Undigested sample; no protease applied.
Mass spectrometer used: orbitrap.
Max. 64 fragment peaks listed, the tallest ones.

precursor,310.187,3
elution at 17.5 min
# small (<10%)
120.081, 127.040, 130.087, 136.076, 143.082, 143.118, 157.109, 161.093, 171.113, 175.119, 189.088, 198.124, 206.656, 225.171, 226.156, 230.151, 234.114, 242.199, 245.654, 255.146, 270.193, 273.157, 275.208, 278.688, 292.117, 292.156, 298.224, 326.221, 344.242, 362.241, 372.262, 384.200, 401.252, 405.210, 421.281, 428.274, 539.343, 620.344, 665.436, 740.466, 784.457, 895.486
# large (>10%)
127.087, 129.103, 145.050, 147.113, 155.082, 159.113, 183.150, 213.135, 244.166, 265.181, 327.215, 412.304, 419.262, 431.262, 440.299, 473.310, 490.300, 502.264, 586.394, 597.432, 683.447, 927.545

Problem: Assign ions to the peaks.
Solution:
- 147.113: y1+ +K
- 244.166: y2+ +P
- 372.262: y3+ +K
- 473.310: y4+ +T
- 586.394: y5+ +I
- 683.447: y6+ +P
- 740.466: y7+ +G
- 189.088: b2+ +ST
- 129.103: y1-H2O+
- 130.087: y1-NH3+
- 226.156: y2-H2O+
- 665.436: y6-H2O+
- 161.093: a2+

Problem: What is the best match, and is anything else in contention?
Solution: STGPITKPK
Conf.: 99%
Probably mixed in: RIGIAGSKK (3+, m/z 310.53): b2+ 270.193, y2+ 275.208, b3+ 327.215, y3+ 362.241, y4+ 419.262, b4+ 440.299, y5+ 490.300